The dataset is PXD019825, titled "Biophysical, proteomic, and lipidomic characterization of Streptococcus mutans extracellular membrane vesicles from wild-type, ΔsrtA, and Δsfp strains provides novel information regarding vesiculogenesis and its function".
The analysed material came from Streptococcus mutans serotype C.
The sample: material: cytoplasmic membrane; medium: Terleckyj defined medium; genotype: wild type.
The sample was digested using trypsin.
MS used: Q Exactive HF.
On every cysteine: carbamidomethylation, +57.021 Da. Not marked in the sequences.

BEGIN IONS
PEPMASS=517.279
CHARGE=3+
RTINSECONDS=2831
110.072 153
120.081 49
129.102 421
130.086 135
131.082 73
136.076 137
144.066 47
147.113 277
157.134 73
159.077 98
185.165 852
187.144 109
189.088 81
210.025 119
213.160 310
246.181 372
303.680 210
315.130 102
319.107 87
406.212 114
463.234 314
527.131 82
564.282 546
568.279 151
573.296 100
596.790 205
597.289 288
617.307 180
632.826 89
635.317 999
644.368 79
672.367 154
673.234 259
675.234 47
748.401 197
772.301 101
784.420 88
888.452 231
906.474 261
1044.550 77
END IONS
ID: LVSSTGVGTIATGCVK
Chance of being right: 0.99
Calculated mass: 1548.8181 Da
Share of listed intensity explained: 70%
Source protein: Glutamate synthase large subunit (gltB, A0AAX1K0V6)
Species: Streptococcus mutans
Peak assignments: 129.102: y(1)-H2O, 130.086: y(1)-NH3, 131.082: int TG-CO, 147.113: y(1), 159.077: int TG, 185.165: a(2), 189.088: int ST, 213.160: b(2), 246.181: y(2), 319.107: int TGC, 406.212: y(3), 463.234: y(4), 564.282: y(5), 617.307: y(6)-H2O, 635.317: y(6), 644.368: b(7), 748.401: y(7), 784.420: b(9)-H2O, 888.452: y(9)-H2O, 906.474: y(9), 1044.550: y(11)-H2O